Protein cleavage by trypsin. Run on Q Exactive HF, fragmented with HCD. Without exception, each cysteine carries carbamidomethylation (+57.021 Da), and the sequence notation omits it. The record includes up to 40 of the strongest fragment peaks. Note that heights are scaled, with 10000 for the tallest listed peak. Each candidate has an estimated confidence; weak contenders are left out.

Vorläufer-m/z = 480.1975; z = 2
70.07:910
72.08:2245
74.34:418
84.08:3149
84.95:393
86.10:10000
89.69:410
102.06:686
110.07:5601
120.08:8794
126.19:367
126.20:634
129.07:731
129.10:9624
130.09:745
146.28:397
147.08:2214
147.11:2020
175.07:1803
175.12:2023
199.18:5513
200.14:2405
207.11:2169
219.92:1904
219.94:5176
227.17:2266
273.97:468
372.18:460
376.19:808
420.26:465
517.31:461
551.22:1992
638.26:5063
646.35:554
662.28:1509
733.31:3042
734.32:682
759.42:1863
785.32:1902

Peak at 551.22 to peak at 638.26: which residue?
The peaks are 87.04 apart, matching serine (S) with residue mass 87.03.

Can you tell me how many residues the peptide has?
8 residues.

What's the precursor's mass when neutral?
958.380 Da; that is (m/z − 1.00728) times 2.

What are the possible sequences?
SSFSCTDR, near certain

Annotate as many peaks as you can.
| m/z | ion |
|---|---|
| 175.12 | y1 +R |
| 551.22 | y4 +CTD |
| 638.26 | y5 +S |
| 785.32 | y6 +F |
| 175.07 | b2 +SS |
| 147.08 | a2 |
| 120.08 | immonium F |